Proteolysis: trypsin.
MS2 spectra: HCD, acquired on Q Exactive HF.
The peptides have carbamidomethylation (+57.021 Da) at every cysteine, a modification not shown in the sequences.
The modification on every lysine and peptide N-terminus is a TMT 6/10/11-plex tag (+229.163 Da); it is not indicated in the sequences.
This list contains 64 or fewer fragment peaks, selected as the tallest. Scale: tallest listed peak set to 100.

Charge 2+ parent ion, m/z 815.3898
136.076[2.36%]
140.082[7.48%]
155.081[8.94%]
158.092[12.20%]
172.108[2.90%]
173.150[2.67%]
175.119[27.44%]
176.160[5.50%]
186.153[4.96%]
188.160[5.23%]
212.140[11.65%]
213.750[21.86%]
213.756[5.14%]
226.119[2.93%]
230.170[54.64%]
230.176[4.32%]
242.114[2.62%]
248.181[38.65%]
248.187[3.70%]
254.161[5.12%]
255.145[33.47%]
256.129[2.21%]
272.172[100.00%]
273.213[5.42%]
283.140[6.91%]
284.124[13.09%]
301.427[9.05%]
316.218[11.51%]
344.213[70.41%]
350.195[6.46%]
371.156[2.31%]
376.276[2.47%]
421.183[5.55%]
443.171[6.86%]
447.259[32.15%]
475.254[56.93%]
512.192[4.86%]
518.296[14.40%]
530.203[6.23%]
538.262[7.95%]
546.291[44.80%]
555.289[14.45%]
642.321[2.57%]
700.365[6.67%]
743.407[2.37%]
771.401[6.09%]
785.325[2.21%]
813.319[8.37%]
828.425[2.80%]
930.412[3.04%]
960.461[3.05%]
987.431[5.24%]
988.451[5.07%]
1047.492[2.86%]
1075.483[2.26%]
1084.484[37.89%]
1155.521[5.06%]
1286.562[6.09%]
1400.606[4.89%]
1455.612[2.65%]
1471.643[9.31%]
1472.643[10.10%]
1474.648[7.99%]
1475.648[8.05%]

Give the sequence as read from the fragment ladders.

Since the precursor at m/z 815.3898 has charge 2+, its neutral mass is 1628.765 Da.

y series, read from the C-terminus, beginning at water plus a proton (19.018):
y1 175.119: +156.101 = R
y2 272.172: +97.053 = P
y? 555.289: +283.117 = possibly P + W
y? 642.321: +87.032 = S
y? 930.412: +288.091 = possibly C(+57.02) + Q
y? 987.431: +57.019 = G
y? 1084.484: +97.053 = P
y? 1155.521: +71.037 = A
y? 1286.562: +131.041 = M
Gap between the last y ion and the whole peptide (MH+): 343.21 = N with the terminal +229.16

Here is the b series, read from the N-terminus and starting from a proton (1.007):
b1 344.213: +343.206 = N with the terminal +229.16
b2 475.254: +131.041 = M
b3 546.291: +71.037 = A
b5 700.365: +154.074 = possibly G + P
b6 771.401: +71.036 = A
b7 828.425: +57.024 = G
b8 988.451: +160.026 = C(+57.02)
b9 1075.483: +87.032 = S

Partial sequence: NMAPGAGCS{283.117}PR.

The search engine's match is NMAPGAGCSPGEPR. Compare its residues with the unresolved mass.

283.117: PGE, 283.117 by calculation
Total: 1628.760 Da calculated, 1628.765 Da from the precursor.

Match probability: 99%
What each peak is: y_1 at 175.119; y_2 at 272.172; y_5 at 555.289; y_6 at 642.321; y_9 at 930.412; y_10 at 987.431; y_11 at 1084.484; y_12 at 1155.521; y_13 at 1286.562; b_1 at 344.213; b_2 at 475.254; b_3 at 546.291; b_5 at 700.365; b_6 at 771.401; b_7 at 828.425; b_8 at 988.451; b_9 at 1075.483; y_1-NH3 at 158.092; y_2-H2O at 254.161; y_2-NH3 at 255.145; y_5-NH3 at 538.262; y_7-NH3 at 785.325; y_8-H2O^2+ at 421.183; a_1 at 316.218; a_2 at 447.259; a_3 at 518.296; a_6 at 743.407; a_8 at 960.461; a_9 at 1047.492; int(PG) at 155.081; int(APG) at 226.119; int(SPG) at 242.114; int(PGAG) at 283.140; int(PGE) at 284.124; int(SPGE) at 371.156; int(PGAGC) at 443.171; int(PGAGCS) at 530.203; intact tag at 230.170